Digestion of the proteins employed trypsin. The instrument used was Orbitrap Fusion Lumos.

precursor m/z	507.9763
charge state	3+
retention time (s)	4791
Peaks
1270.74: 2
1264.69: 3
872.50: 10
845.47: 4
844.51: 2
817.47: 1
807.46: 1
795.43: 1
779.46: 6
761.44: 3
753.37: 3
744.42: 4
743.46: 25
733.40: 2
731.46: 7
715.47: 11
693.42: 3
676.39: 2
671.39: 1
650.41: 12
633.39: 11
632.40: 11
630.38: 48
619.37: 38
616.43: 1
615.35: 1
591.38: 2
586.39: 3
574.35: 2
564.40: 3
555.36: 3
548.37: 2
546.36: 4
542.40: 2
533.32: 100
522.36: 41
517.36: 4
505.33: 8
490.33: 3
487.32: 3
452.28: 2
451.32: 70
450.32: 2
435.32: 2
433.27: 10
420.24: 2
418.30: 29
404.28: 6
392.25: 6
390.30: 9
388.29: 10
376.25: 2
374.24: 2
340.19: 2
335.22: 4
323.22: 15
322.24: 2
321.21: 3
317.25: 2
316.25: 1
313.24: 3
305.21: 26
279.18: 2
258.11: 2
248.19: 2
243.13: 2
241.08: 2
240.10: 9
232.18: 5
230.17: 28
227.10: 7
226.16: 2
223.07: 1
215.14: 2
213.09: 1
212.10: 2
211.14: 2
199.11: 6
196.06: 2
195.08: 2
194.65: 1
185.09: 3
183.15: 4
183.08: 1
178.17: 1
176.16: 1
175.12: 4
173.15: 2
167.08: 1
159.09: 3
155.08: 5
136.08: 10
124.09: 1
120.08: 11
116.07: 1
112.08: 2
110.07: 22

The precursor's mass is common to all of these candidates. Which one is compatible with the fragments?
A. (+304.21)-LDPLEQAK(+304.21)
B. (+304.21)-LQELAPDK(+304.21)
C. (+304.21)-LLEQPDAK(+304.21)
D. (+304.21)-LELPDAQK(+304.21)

Candidate A.

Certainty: very high
Marked peaks: 451.32 is y1, 226.16 is y1^2, 522.36 is y2, 650.41 is y3, 779.46 is y4, 418.30 is b1, 533.32 is b2, 630.38 is b3, 743.46 is b4, 872.50 is b5, 632.40 is y3-H2O, 633.39 is y3-NH3, 761.44 is y4-H2O, 390.30 is a1, 505.33 is a2, 715.47 is a4, 844.51 is a5, 183.15 is int PL-CO, 185.09 is int DP-CO, 211.14 is int PL, 213.09 is int DP, 215.14 is int LE-CO, 240.10 is int EQ-H2O, 243.13 is int LE, 258.11 is int EQ, 340.19 is int PLE, 305.21 is tag ion